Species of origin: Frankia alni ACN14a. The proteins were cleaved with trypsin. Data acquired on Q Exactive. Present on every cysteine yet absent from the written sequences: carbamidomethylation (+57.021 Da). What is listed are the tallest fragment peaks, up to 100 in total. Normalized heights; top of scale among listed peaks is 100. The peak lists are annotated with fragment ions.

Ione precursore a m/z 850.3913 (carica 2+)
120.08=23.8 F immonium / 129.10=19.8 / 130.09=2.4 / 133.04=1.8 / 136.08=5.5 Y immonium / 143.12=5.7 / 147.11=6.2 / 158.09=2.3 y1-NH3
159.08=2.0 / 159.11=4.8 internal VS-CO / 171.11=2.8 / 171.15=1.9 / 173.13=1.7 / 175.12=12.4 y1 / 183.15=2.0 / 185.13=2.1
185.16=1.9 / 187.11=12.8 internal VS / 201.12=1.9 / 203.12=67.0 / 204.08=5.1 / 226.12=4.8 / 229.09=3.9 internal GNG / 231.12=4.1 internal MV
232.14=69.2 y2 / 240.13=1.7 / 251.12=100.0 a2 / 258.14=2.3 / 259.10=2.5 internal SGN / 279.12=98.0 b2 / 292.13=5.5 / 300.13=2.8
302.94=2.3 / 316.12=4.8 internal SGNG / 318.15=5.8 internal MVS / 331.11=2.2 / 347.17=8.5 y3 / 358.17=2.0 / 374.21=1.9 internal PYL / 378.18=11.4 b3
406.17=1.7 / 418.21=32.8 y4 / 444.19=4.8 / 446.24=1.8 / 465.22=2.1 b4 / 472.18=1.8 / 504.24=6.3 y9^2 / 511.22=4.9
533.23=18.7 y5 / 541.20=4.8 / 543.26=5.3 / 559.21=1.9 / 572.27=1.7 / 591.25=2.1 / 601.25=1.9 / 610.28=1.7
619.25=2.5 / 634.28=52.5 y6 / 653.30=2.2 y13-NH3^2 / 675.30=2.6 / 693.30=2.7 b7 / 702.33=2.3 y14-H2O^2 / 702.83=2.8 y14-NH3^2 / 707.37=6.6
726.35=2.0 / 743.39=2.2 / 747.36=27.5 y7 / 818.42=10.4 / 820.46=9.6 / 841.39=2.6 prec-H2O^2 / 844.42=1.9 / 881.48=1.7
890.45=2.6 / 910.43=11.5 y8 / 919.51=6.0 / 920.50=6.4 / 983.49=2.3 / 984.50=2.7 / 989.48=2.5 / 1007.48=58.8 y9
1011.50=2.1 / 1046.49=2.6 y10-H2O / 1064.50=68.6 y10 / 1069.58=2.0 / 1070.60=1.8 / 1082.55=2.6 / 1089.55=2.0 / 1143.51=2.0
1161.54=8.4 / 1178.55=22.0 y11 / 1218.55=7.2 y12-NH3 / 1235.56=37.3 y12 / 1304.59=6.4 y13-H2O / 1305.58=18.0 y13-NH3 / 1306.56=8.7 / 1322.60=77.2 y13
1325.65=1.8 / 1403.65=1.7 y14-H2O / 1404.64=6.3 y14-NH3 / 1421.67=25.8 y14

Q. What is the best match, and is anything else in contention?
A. FMVSGNGPYLTDADGR (99%)

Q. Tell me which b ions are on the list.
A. b2, b3, b4 and b7.

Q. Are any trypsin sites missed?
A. None.

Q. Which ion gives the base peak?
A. m/z 251.12 = a2; the first 2 residues (FM), charge 1+, minus CO.